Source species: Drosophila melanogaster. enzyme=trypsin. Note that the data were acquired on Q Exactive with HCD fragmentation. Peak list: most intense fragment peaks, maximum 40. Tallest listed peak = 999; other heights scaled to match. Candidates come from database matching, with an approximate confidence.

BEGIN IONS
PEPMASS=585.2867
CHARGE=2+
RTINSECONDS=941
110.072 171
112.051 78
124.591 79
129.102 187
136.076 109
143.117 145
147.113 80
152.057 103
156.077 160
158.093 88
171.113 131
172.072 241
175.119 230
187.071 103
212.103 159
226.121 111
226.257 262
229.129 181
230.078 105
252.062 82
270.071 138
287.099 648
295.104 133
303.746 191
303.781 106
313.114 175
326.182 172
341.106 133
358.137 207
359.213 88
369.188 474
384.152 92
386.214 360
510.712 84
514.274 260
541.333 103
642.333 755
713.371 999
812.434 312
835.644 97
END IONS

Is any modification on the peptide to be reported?
No, there is none to report.

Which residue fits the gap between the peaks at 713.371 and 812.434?
The gap comes to 99.063. The residue that fits is valine (V), residue mass 99.068.

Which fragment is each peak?
175.119,y1 +R
386.214,y4 +PGG
514.274,y6 +GA
642.333,y8 +GA
713.371,y9 +A
812.434,y10 +V
172.072,b2 +GN
287.099,b3 +D
358.137,b4 +A
158.093,y1-NH3
369.188,y4-NH3
270.071,b3-NH3
341.106,b4-NH3
143.117,int. AV-CO
171.113,int. AV
187.071,int. DA
212.103,int. PGG
226.121,int. GAP
230.078,int. ND

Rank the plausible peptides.
GNDAVAGAGAPGGR (near certain, 99%)

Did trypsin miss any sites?
None were missed.